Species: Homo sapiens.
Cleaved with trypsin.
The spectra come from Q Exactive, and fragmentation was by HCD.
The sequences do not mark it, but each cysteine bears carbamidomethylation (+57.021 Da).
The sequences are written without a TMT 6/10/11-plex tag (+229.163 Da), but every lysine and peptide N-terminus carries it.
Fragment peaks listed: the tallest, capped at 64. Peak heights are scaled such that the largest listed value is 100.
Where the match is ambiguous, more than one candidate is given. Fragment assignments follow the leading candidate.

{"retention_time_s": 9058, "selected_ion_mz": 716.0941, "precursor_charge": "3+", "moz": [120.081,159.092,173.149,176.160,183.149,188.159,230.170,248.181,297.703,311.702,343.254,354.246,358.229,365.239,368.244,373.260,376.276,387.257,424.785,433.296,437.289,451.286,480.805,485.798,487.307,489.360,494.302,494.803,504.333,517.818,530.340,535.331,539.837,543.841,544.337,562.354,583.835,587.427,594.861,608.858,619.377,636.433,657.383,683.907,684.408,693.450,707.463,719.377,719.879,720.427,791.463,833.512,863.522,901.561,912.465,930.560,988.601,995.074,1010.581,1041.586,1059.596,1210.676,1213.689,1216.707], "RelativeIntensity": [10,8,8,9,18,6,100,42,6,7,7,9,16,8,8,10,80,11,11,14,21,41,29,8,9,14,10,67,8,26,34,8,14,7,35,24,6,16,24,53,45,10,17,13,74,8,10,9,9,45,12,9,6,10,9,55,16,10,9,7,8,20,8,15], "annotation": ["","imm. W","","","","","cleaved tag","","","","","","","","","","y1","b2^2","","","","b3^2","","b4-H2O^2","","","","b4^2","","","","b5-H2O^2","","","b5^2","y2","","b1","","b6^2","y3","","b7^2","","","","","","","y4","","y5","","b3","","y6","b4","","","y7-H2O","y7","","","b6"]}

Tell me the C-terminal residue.
K, that is, lysine.

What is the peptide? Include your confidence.
1. KWQSVEPLTGWK (confidence 99%)

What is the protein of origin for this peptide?
Thioredoxin-related transmembrane protein 4 (TMX4, Q9H1E5), residues 139 to 150.

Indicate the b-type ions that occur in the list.
b1, b2, b3, b4, b5, b6 and b7.